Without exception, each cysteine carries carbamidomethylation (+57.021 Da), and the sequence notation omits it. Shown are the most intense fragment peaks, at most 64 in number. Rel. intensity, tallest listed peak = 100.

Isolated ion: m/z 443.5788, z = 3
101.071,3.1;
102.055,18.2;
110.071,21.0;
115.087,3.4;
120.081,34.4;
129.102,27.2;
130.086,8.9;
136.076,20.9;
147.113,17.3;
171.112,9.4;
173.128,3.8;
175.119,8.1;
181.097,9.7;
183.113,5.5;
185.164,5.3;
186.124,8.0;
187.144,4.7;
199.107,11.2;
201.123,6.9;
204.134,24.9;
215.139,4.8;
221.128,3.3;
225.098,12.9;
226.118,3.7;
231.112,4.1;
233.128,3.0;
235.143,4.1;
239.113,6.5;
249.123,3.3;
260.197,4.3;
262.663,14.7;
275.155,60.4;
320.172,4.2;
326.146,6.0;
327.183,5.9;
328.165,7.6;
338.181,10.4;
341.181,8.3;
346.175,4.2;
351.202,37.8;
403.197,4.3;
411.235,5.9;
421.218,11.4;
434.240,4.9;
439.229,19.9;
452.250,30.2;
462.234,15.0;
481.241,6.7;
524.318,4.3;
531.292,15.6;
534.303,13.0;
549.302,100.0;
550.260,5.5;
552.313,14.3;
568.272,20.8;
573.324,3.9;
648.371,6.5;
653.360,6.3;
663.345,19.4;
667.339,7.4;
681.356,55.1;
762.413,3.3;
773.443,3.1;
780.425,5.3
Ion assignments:
| m/z | ion |
|---|---|
| 102.055 | imm E |
| 110.071 | imm H |
| 120.081 | imm F |
| 129.102 | y1-H2O |
| 130.086 | y1-NH3 |
| 147.113 | y1 |
| 171.112 | int. PT-CO |
| 173.128 | a2 |
| 181.097 | int. PT-H2O |
| 183.113 | b2-H2O |
| 186.124 | y2-H2O |
| 187.144 | int. TI-CO |
| 199.107 | int. PT |
| 201.123 | b2 |
| 204.134 | y2 |
| 215.139 | int. TI |
| 221.128 | int. TF-CO |
| 225.098 | int. SH |
| 231.112 | int. TF-H2O |
| 239.113 | int. HT |
| 249.123 | int. TF |
| 275.155 | y5++ |
| 320.172 | b3-H2O |
| 326.146 | int. SHT |
| 328.165 | int. PTF-H2O |
| 338.181 | b3 |
| 341.181 | b6++ |
| 346.175 | int. PTF |
| 351.202 | y3 |
| 403.197 | int. PTFG |
| 411.235 | a4 |
| 421.218 | b4-H2O |
| 434.240 | y4-H2O |
| 439.229 | b4 |
| 452.250 | y4 |
| 481.241 | int. HTIE |
| 524.318 | a5 |
| 531.292 | y5-H2O |
| 534.303 | b5-H2O |
| 549.302 | y5 |
| 552.313 | b5 |
| 648.371 | y6 |
| 653.360 | a6 |
| 663.345 | b6-H2O |
| 681.356 | b6 |
| 762.413 | b7-H2O |
| 780.425 | b7 |
Best hit: ISHTIEVPTFGK
Chance of being right: 99%
Molecular formula: C61H97N15O18; Intensity explained: 84%; Bond coverage: 10 of 11; From protein: Apolipoprotein B-100 (APOB, P04114); Protein positions: 2746-2757; Organism: Homo sapiens; Measured neutral mass: 1327.715 Da; Residues the ladder does not order: I1-S2

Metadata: Species of origin: Homo sapiens. Experimental condition: material: blood plasma; clinical group: obesity; extract: undepleted plasma digest. Acquired with HCD fragmentation.